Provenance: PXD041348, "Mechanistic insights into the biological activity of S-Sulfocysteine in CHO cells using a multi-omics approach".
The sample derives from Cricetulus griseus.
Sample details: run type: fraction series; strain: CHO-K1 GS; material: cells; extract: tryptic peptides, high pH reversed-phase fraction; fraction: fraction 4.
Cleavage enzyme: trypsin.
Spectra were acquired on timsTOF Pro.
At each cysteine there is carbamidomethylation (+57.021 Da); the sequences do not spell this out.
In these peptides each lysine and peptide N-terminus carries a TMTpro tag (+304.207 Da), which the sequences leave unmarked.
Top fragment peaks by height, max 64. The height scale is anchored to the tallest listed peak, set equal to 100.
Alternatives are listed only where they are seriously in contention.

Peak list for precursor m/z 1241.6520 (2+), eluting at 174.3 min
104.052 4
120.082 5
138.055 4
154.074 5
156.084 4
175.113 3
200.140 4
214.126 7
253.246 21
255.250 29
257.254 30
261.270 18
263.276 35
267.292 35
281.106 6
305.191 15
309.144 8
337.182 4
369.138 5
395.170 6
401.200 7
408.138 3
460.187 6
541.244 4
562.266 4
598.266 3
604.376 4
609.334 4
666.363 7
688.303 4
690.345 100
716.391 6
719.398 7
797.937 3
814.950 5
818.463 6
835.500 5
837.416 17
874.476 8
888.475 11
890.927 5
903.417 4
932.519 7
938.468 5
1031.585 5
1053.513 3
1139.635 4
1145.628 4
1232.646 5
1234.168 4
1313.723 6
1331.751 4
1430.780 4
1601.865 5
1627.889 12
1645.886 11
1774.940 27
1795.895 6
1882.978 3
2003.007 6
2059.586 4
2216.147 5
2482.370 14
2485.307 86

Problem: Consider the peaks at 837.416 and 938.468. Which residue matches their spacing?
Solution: Delta = 101.052; match: threonine (T) (residue mass 101.048).

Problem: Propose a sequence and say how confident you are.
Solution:
#1 IWDVNVNSVVNTFPMGSSVL (prob. 99%)

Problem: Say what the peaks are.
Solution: 690.35 is y7 | 837.42 is y8 | 938.47 is y9 | 604.38 is b2 | 719.40 is b3 | 818.46 is b4 | 932.52 is b5 | 1031.59 is b6 | 1145.63 is b7 | 1232.65 is b8 | 1331.75 is b9 | 1430.78 is b10 | 1645.89 is b12 | 1313.72 is b9-18 | 1627.89 is b12-18 | 1774.94 is b13-18 | 2003.01 is b15-18 | 460.19 is int(PMGSS) | 104.05 is immonium M | 120.08 is immonium F

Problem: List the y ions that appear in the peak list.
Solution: y7, y8 and y9.

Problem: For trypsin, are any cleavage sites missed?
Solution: There are none.